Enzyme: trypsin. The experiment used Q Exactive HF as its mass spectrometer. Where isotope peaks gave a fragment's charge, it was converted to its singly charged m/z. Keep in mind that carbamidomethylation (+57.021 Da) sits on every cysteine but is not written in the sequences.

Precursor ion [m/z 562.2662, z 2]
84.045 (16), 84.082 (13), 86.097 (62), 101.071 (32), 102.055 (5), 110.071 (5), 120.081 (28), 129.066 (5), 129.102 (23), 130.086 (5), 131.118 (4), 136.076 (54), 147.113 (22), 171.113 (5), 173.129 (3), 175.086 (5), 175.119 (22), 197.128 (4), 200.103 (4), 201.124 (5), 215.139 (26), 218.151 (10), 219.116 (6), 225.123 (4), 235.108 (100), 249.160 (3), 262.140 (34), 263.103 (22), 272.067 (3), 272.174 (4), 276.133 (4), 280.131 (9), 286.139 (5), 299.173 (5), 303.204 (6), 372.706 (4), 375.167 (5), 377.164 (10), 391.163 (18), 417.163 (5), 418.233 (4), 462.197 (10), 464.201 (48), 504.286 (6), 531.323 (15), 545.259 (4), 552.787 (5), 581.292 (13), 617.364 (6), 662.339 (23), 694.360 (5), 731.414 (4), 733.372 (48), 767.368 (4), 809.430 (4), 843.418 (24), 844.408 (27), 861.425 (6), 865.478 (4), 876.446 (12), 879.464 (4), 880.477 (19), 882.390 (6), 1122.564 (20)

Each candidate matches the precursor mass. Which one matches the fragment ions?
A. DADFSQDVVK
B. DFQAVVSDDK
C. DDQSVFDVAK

Option B: DFQAVVSDDK. Matched b and y ions stand at 1 for A, 10 for B and 2 for C.

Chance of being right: 0.99
Interpreted peaks:
* 147.113 = y1
* 262.140 = y2
* 377.164 = y3
* 464.201 = y4
* 662.339 = y6
* 733.372 = y7
* 861.425 = y8
* 263.103 = b2
* 391.163 = b3
* 462.197 = b4
* 129.102 = y1-H2O
* 130.086 = y1-NH3
* 545.259 = y5-H2O
* 843.418 = y8-H2O
* 844.408 = y8-NH3
* 235.108 = a2
* 171.113 = internal AV
* 200.103 = internal QA
* 276.133 = internal FQ
* 299.173 = internal QAV
* 417.163 = internal VSDD
* 84.045 = imm. Q-NH3
* 84.082 = imm. K-NH3
* 101.071 = imm. Q
* 120.081 = imm. F